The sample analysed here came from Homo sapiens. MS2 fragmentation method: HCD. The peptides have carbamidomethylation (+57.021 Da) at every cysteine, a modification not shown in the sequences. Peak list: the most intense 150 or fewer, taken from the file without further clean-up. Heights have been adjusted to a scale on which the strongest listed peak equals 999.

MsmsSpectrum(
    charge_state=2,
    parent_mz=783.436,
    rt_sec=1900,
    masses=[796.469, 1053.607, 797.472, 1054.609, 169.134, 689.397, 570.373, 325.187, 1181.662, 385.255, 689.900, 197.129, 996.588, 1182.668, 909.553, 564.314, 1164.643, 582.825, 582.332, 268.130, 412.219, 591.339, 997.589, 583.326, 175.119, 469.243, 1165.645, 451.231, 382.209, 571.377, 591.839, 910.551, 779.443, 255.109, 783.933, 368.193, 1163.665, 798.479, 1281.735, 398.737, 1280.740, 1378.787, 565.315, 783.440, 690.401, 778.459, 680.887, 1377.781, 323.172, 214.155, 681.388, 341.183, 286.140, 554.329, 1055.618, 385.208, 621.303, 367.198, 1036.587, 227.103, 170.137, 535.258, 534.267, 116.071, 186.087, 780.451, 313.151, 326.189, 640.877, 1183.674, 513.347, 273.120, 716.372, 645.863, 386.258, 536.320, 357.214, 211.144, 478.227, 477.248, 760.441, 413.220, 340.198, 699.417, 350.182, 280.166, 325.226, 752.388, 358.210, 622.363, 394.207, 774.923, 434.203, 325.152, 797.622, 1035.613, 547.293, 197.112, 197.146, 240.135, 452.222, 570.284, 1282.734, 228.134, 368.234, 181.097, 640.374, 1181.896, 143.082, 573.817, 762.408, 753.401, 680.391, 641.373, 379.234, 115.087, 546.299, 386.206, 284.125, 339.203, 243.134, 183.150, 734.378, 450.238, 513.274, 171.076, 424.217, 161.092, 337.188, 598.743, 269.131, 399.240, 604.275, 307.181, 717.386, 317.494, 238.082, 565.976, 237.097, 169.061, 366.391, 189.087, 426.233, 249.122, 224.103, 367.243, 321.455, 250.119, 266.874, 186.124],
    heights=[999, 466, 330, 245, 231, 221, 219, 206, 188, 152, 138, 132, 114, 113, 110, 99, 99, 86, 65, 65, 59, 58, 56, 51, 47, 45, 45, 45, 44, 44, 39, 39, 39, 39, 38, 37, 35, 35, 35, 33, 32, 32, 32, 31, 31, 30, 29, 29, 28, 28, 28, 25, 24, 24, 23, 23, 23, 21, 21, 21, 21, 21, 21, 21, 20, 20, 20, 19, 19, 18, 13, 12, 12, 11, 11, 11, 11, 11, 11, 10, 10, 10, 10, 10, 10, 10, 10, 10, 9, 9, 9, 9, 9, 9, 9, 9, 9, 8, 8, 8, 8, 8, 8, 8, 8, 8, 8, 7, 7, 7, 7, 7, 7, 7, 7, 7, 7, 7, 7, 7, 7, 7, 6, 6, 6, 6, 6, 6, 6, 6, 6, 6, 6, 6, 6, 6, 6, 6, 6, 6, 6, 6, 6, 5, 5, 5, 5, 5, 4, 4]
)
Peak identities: y1 +R = 175.119; y3 +PL = 385.255; y4 +K = 513.347; y5 +G = 570.373; y6 +E = 699.417; y7 +P = 796.469; y7 2+ = 398.737; y8 +I = 909.553; y9 +S = 996.588; y10 +G = 1053.607; y11 +Q = 1181.662; y11 2+ = 591.339; y12 +V = 1280.740; y12 2+ = 640.877; y13 +P = 1377.781; y13 2+ = 689.397; b2 +ST = 189.087; b3 +P = 286.140; b4 +V = 385.208; b6 +QG = 570.284; y3-H2O = 367.243; y3-NH3 = 368.234; y7-H2O = 778.459; y7-NH3 = 779.443; y10-NH3 = 1036.587; y11-H2O = 1163.665; y11-NH3 = 1164.643; y11-H2O 2+ = 582.332; y11-NH3 2+ = 582.825; y13-H2O 2+ = 680.391; y13-NH3 2+ = 680.887; b2-H2O = 171.076; b3-H2O = 268.130; b4-H2O = 367.198; b8-H2O = 752.388; a2 = 161.092; a4 = 357.214; parent-NH3 2+ = 774.923; parent 2+ = 783.440; internal PV-CO = 169.134; internal IP-CO = 183.150; internal QG = 186.087; internal GK = 186.124; internal PV = 197.129; internal IP = 211.144; internal PE = 227.103; internal VQ = 228.134; internal QGS-H2O = 255.109; internal QGS = 273.120; internal PEG = 284.125; internal PVQ = 325.187; internal PVQG = 382.209; internal QGSI = 386.206; internal PEGK = 412.219; internal TPVQ = 426.233; internal PVQGS = 469.243; internal PV-CO isotope = 170.137; b3-H2O isotope = 269.131; internal PVQ isotope = 326.189; y3 isotope = 386.258; y7 2+ isotope = 399.240; internal PEGK isotope = 413.220; y5 isotope = 571.377; y11-NH3 2+ isotope = 583.326; y11 2+ isotope = 591.839; y12 2+ isotope = 641.373; y13-NH3 2+ isotope = 681.388; y13 2+ isotope = 689.900; y13 2+ 2nd isotope = 690.401; y7-NH3 isotope = 780.451; y7 isotope = 797.472; y7 2nd isotope = 798.479; y8 isotope = 910.551; y9 isotope = 997.589; y10 isotope = 1054.609; y10 2nd isotope = 1055.618; y11-NH3 isotope = 1165.645; y11 isotope = 1182.668; y11 2nd isotope = 1183.674; y12 isotope = 1281.735; y12 2nd isotope = 1282.734; y13 isotope = 1378.787
ID: STPVQGSIPEGKPLR (0.99)
Mods: none
Species: Homo sapiens
Residues whose order the peaks leave open: S1-T2, P13-L14